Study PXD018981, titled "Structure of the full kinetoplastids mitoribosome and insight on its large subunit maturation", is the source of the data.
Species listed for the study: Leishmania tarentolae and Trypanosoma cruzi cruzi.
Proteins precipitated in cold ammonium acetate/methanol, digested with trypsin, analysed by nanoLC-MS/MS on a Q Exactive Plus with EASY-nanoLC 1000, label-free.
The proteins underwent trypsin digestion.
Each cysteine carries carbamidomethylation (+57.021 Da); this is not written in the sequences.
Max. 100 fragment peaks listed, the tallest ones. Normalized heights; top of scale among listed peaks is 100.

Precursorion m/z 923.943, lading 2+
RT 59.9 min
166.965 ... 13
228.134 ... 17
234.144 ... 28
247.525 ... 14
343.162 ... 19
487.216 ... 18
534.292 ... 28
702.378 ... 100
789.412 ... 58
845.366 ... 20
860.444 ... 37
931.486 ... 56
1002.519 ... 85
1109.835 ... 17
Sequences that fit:
#1 AGVN[Deamidated]SGSDGVAAASPAGSGVSK (90%)
Modifications: deamidation on N4
Formula: C74H123N23O32
Cleavages seen: 10 of 21
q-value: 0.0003
Protein match: Uncharacterized protein (LtaPh_1612200, A0A640KCQ4)
Organism: Leishmania tarentolae
What each peak is:
228.134 b(3)
234.144 y(2)
343.162 b(4)
487.216 b(6)
534.292 y(6)
702.378 y(8)
789.412 y(9)
845.366 b(10)
860.444 y(10)
931.486 y(11)
1002.519 y(12)